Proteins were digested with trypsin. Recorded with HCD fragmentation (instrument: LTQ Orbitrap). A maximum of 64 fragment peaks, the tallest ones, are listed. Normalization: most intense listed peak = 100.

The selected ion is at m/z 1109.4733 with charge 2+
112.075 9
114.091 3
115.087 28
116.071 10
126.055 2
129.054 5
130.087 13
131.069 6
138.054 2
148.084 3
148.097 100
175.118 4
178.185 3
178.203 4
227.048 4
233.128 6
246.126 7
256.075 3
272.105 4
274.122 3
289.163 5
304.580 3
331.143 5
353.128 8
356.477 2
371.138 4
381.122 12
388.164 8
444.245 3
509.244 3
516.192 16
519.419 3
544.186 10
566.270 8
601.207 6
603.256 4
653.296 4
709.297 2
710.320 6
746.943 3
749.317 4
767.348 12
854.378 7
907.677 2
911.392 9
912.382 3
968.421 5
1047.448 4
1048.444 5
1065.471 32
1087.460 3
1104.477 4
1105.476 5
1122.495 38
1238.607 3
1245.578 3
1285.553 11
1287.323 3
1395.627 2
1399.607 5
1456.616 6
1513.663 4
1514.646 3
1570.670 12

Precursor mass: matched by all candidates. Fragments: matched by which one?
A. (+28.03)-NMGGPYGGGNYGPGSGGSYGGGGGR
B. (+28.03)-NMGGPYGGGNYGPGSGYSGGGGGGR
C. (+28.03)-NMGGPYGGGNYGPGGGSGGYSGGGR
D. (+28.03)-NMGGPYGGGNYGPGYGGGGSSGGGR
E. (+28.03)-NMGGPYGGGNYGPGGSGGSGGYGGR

Answer: E
For the b and y ions, the match counts are 16 for A, 15 for B, 17 for C, 14 for D and 20 for E.

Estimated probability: 90%
Peak annotations: a1+ at 115.09, y1+ at 175.12, a2+ at 246.13, b2+ at 274.12, y3+ at 289.16, b3+ at 331.14, b4-NH3+ at 371.14, b4+ at 388.16, y5+ at 509.24, y6+ at 566.27, y7+ at 653.30, y8+ at 710.32, y9+ at 767.35, y10+ at 854.38, y11+ at 911.39, y12+ at 968.42, y13-H2O+ at 1047.45, y13-NH3+ at 1048.44, y13+ at 1065.47, y14-H2O+ at 1104.48, y14-NH3+ at 1105.48, y14+ at 1122.50, y15+ at 1285.55, y16+ at 1399.61, y17+ at 1456.62, y18+ at 1513.66, y19+ at 1570.67